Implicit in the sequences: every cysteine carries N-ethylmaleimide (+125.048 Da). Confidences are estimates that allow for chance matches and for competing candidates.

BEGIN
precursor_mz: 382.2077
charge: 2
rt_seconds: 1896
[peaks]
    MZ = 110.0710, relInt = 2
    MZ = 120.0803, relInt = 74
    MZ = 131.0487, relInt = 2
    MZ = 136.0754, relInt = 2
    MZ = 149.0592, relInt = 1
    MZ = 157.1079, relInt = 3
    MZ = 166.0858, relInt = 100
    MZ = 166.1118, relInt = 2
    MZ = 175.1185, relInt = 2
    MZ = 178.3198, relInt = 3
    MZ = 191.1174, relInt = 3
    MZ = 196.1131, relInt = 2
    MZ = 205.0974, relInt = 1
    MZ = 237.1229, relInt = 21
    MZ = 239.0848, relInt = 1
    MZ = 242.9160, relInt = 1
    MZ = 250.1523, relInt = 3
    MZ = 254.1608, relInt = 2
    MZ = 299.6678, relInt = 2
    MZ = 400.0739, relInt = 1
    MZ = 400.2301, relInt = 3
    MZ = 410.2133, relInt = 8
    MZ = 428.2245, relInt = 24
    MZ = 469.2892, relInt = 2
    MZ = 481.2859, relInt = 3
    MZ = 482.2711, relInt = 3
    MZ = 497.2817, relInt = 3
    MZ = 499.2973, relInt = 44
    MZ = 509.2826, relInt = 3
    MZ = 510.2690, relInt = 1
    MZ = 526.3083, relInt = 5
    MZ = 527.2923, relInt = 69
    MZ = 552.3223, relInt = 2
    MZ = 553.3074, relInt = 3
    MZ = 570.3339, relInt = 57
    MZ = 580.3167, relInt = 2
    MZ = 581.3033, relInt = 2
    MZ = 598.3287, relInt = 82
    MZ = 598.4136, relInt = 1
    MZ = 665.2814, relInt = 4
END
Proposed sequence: RPSSVAF
ID confidence: 90%
Lower-ranked matches: none close
Mods: none | Elemental formula: C34H54N10O10 | Mass error: -2.1 ppm | Bonds covered: 4 of 6 | Termini: one end was not made by the enzyme | Order taken from the database: R1-P2
Peak assignments: {"y1": 166.09, "y2": 237.12, "b2": 254.16, "b4": 428.22, "b5": 527.29, "b6": 598.33, "b6++": 299.67, "b4-H2O": 410.21, "b5-H2O": 509.28, "b5-NH3": 510.27, "b6-H2O": 580.32, "b6-NH3": 581.30, "a4": 400.23, "a5": 499.30, "a6": 570.33, "immonium F": 120.08}

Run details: Species in the dataset: Yarrowia lipolytica and Rhodotorula toruloides. Conditions of this sample: strain: IFO0880; material: cells; method: label-free data-dependent acquisition, Orbitrap Fusion Lumos. The protease used was trypsin. The fragments were produced by HCD.